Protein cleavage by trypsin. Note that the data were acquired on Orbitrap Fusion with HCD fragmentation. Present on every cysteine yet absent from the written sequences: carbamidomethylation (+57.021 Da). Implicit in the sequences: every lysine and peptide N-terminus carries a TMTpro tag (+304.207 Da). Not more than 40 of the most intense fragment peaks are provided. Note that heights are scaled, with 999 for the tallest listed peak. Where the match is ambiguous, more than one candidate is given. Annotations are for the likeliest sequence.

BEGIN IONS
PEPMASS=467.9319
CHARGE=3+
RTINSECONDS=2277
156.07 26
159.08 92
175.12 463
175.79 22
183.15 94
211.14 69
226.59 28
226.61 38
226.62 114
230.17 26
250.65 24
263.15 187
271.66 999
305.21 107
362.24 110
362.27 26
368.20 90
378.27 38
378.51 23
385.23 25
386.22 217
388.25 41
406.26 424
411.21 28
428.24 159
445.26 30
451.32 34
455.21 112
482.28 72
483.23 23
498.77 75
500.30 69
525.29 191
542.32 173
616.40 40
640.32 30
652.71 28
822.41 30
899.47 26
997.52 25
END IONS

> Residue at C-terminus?
Arginine, written R.

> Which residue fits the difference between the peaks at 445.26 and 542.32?
For a gap of 97.06, the match is proline (P), with residue mass 97.05.

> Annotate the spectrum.
y1 = 175.12; internal PL-CO = 183.15; internal PL = 211.14; y4-NH3 2+ = 263.15; y4 2+ = 271.66; tag ion = 305.21; internal PNR = 368.20; a1 = 378.27; b1 = 406.26; y3-NH3 = 428.24; y3 = 445.26; internal PLED = 455.21; internal DPNR = 483.23; y8 2+ = 498.77; y4-NH3 = 525.29; y4 = 542.32; b3 = 616.40; y5-NH3 = 640.32; y7 = 899.47

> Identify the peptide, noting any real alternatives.
TPLEDPNRR - secure

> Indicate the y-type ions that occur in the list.
y1, y3, y4, y7 and y8.

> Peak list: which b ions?
b1 and b3.

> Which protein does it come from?
Phosphorylase b kinase regulatory subunit (Phkb, Q5RKH5), residues 340 to 348.